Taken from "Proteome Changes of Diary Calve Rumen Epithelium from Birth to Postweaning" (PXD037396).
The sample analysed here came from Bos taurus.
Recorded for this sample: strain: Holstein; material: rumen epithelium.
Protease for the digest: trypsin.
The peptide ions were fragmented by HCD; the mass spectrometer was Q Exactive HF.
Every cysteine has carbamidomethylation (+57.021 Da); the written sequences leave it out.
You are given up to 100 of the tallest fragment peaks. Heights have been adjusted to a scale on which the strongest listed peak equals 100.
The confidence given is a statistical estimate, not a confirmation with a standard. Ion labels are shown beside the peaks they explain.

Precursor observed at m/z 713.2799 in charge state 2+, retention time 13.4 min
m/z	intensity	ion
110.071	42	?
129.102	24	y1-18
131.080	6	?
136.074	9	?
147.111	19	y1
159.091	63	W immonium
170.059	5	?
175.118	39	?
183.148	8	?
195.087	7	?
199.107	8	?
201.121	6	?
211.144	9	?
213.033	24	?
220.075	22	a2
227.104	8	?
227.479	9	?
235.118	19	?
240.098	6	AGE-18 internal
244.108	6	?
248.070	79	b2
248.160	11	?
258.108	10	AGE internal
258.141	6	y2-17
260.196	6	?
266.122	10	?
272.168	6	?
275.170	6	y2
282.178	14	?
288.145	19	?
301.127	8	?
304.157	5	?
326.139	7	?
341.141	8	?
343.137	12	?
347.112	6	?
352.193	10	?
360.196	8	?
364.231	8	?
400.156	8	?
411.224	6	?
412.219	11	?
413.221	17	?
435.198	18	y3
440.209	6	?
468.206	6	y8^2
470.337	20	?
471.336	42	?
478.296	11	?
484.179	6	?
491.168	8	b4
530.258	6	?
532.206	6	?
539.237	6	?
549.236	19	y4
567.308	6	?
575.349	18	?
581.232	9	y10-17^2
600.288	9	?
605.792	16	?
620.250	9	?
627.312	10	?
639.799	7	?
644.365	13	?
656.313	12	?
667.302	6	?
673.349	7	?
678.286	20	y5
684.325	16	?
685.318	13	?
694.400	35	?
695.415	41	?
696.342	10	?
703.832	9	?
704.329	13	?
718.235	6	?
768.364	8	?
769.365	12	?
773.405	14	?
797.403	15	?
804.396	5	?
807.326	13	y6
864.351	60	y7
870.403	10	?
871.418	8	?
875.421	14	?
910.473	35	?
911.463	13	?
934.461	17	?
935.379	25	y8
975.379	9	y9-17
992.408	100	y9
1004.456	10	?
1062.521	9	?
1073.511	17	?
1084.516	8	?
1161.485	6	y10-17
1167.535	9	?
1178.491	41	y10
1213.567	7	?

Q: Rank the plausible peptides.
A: SCWGAGEENCQK
How sure: very high, 99%

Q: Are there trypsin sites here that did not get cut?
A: The peptide contains none.

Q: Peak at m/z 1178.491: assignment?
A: The ion y10 accounts for m/z 1178.491: the last 10 residues (WGAGEENCQK), charge 1+.